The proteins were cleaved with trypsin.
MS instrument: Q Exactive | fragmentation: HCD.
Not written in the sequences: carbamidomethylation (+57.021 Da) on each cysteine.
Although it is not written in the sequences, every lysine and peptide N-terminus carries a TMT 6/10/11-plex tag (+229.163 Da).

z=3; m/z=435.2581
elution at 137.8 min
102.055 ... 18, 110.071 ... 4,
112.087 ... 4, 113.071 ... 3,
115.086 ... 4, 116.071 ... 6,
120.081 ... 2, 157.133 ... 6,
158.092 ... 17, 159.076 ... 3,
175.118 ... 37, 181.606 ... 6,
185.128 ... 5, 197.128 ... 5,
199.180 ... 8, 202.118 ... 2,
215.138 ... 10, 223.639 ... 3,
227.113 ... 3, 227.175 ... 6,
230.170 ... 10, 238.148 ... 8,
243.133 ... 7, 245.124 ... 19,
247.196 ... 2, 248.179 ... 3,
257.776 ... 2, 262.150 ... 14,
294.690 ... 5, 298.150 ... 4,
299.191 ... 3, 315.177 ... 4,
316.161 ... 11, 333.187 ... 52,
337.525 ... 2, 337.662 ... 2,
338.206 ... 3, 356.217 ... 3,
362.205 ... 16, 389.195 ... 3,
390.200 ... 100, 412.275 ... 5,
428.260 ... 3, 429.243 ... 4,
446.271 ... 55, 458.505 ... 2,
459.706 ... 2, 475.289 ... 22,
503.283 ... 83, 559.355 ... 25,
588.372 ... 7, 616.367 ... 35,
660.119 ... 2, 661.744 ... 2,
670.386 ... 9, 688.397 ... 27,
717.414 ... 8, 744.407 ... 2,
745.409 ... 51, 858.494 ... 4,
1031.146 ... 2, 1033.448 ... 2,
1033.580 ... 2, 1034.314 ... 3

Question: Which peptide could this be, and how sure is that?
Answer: CLIEILASR
Probability correct: 99%

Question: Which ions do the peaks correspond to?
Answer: y(1) = 175.12 | y(2) = 262.15 | y(3) = 333.19 | y(4) = 446.27 | y(4)^2 = 223.64 | y(5) = 559.36 | y(6) = 688.40 | b(1) = 390.20 | b(2) = 503.28 | b(3) = 616.37 | b(4) = 745.41 | b(5) = 858.49 | y(1)-NH3 = 158.09 | y(2)-NH3 = 245.12 | y(3)-H2O = 315.18 | y(3)-NH3 = 316.16 | y(4)-H2O = 428.26 | y(4)-NH3 = 429.24 | y(6)-H2O = 670.39 | a(1) = 362.21 | a(2) = 475.29 | a(3) = 588.37 | a(4) = 717.41 | int. LA-CO = 157.13 | int. AS = 159.08 | int. LA = 185.13 | int. LI-CO = 199.18 | int. IE-CO = 215.14 | int. LI = 227.18 | int. IE = 243.13 | int. LIE-H2O = 338.21 | int. LIE = 356.22 | imm E = 102.06 | imm R-NH3 = 112.09 | intact tag = 230.17

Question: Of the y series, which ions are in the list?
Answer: y1, y2, y3, y4, y5 and y6.

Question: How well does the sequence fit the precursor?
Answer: Referenced to the computed m/z of 435.2584, the error is -0.6 ppm.

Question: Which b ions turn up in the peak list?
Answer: b1, b2, b3, b4 and b5.

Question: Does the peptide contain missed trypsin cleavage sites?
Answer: Zero missed sites.